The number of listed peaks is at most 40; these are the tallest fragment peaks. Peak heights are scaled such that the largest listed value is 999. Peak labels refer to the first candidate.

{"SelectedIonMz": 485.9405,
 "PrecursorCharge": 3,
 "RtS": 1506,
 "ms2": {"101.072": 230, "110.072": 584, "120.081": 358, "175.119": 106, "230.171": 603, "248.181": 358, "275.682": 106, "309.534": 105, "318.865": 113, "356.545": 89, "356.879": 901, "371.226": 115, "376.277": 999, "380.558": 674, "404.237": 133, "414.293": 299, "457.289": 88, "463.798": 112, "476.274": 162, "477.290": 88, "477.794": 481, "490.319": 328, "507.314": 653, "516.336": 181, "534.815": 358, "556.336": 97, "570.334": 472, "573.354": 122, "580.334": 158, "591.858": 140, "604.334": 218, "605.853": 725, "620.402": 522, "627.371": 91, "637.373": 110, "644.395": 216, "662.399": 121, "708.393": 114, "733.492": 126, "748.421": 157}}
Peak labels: 376.277 [y1], 490.319 [y2], 708.393 [y4], 748.421 [b4], 573.354 [y3-CH4SO], 644.395 [y4-CH4SO], 101.072 [imm(Q)], 230.171 [tag ion]
Ranked matches: {"(+229.16)-YNLQAM(+15.99)NK(+229.16)": "90%"}
Modifications: a TMT 6/10/11-plex tag on the N-terminus, oxidation on M6 and a TMT 6/10/11-plex tag on K8; Elemental formula: C58[13C]8H108N14[15N]2O18S; Calculated monoisotopic mass: 1454.7957 Da; Mass error: +2.7 ppm; Cleavages seen: 3 of 7; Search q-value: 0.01; Protein match: Myb-binding protein 1A (Mybbp1a, O35821)

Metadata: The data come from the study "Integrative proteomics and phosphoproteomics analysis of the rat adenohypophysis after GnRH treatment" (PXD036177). Sample organism: Rattus norvegicus. Experimental condition: material: adenohypophysis; multiplexed conditions: negative control and GnRH (gonadorelin) treated. Protease for the digest: trypsin. For these measurements the instrument was Q Exactive HF and fragmentation was done by HCD.